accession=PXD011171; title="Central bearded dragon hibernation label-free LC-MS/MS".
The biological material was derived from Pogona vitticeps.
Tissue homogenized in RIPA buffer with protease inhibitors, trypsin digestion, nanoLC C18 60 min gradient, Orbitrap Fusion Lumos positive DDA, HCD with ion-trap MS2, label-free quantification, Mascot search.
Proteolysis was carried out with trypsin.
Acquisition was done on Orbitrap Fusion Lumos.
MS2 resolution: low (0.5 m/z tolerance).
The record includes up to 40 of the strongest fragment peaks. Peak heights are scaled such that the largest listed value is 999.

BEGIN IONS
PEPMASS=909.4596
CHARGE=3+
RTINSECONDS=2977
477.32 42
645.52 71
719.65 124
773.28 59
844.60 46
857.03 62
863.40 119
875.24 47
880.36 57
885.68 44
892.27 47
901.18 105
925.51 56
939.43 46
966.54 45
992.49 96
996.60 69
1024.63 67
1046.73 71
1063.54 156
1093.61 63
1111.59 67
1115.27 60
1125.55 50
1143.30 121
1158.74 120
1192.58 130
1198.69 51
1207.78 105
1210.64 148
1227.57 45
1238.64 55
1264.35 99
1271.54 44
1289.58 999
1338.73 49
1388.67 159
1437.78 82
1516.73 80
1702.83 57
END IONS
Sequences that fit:
- AKLEGPEAEVSVKVPEAEGSIEGGGMR, weak, 50%
- AKIEGPEAEVSVKVPEAEGSIEGGGMR, weak, 50%
Fragment ions (top candidate): y5 (477.32), y13^2 (645.52), b14^2 (719.65), y9 (863.40), b9 (925.51), y10 (992.49), a10 (996.60), b10 (1024.63), y11 (1063.54), b11-H2O (1093.61), b11 (1111.59), b22^2 (1125.55), y23^2 (1143.30), y12 (1192.58), y24-H2O^2 (1198.69), y24^2 (1207.78), b12 (1210.64), y25^2 (1264.35), y13-H2O (1271.54), y13 (1289.58), b13 (1338.73), y14 (1388.67), b14 (1437.78), y15 (1516.73), y17 (1702.83)